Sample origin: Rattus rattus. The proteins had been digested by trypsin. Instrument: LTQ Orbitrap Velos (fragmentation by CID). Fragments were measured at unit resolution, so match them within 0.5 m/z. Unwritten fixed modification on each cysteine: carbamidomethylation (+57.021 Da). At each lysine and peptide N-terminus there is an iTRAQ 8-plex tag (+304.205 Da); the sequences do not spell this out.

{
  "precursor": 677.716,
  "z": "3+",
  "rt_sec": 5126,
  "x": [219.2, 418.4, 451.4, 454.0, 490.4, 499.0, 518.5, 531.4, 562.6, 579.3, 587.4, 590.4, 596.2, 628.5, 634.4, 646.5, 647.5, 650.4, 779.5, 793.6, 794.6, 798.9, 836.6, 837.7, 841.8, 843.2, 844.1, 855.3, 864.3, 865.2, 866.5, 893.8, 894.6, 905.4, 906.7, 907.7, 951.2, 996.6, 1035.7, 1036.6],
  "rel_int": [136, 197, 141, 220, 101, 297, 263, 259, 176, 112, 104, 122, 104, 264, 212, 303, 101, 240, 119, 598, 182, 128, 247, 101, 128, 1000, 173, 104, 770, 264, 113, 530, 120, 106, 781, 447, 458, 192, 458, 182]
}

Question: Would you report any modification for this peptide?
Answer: None.

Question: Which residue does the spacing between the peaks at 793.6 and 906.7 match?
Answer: Between the peaks lies a gap of 113.1, matching leucine or isoleucine (L/I), for which the residue mass is 113.1.

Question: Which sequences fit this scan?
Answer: LIDFLECGKTNL
Probability: 0.99

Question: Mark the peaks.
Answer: 779.5 y4, 836.6 y5, 996.6 y6, 499.0 y6^2, 418.4 b1, 531.4 b2, 646.5 b3, 793.6 b4, 906.7 b5, 454.0 b5^2, 1035.7 b6, 518.5 b6^2, 843.2 b9^2, 893.8 b10^2, 628.5 b3-H2O, 647.5 b3 iso1, 794.6 b4 iso1, 837.7 y5 iso1, 907.7 b5 iso1, 1036.6 b6 iso1

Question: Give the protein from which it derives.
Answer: Probable ATP-dependent RNA helicase DDX5 (Ddx5, A0A8I6G4Y3, Rattus norvegicus), residues 230 to 241.